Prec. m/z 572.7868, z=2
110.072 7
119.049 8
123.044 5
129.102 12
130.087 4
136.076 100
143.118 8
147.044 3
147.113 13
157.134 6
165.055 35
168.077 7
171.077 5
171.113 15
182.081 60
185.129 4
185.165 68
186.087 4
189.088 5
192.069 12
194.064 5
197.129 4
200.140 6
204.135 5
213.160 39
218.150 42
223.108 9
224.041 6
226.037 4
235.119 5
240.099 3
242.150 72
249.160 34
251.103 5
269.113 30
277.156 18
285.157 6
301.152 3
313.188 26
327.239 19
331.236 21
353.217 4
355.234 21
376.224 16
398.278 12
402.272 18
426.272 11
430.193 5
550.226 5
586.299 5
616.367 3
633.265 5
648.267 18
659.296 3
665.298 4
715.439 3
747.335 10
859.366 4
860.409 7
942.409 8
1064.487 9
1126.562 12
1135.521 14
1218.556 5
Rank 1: QGVLVSMEN[Ammonia-loss]GK (uncertain)
Identified fragments: {"y1-H2O": 129.102, "y1-NH3": 130.087, "y1": 147.113, "b2-H2O": 168.077, "b2": 186.087, "y2": 204.135, "b3": 285.157, "y3": 301.152, "y4": 430.193, "y6": 648.267, "y7": 747.335, "y8": 860.409}

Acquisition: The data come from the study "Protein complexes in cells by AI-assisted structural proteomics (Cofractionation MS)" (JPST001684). The specimen is from Bacillus subtilis subsp. subtilis str. 168. Conditions of this sample: strain: 168. The protease here was trypsin. Instrument for these spectra: Q Exactive.